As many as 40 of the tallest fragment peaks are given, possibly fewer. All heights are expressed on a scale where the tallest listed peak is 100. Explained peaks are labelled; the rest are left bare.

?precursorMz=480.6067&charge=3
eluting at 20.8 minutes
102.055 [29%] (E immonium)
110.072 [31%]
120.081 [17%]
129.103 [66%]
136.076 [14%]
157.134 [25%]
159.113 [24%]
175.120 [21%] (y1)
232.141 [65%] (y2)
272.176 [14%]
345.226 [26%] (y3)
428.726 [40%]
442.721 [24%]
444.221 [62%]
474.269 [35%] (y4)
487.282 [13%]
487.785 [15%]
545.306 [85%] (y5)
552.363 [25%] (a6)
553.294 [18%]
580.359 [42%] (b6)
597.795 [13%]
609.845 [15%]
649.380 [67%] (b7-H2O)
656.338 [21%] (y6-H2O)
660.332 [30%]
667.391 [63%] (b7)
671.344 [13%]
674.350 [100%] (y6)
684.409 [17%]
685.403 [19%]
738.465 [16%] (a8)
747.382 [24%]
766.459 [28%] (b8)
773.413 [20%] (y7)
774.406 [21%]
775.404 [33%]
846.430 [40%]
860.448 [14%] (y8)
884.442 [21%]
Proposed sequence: ARPVGVSVEAELGR, probability 0.99
Share of listed intensity explained: 52%; Bonds covered: 8 of 13; Neutral mass: 1438.798 Da; Peptide ends: one end was not made by the enzyme; Stretches of unproven order: A1-V6

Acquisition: The analysed material came from Desulfofundulus sp. TPOSR. Recorded for this sample: strain: TPOSR (DSM 110707); genome: GCF_011393055.1; material: cells; treatment: lactate (20 mM) as electron donor; time: mid-exponential phase. The proteins underwent trypsin digestion. Instrument used: Orbitrap Exploris 480. Fragmentation used: HCD.